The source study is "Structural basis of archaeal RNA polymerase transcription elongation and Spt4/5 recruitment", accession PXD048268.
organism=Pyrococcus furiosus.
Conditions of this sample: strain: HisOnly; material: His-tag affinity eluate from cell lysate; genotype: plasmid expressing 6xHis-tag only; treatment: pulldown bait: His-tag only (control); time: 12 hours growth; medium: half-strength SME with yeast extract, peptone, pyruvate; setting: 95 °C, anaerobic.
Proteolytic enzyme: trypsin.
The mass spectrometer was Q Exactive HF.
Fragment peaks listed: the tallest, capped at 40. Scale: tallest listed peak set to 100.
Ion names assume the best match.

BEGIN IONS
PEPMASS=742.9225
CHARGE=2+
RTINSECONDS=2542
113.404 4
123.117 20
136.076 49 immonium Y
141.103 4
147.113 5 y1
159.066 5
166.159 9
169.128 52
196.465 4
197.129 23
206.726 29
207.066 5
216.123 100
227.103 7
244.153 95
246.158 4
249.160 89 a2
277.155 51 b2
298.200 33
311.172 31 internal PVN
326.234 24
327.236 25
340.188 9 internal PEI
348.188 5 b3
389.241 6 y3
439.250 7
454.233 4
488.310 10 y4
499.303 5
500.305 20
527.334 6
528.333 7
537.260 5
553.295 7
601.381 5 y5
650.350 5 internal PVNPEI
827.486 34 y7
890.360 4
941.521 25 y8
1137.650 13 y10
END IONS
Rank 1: LYAPVNPEIVLEK
Certainty: very high, 99%
Chemical formula: C70H113N15O20
Precursor error: +1.2 ppm
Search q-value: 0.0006
Protein: HTH-type sugar sensing transcriptional regulator TrmBL1 (trmBL1, Q8U4G4)
Stretches of unproven order: L1-Y2, P4-V5, P7-E8, L11-E12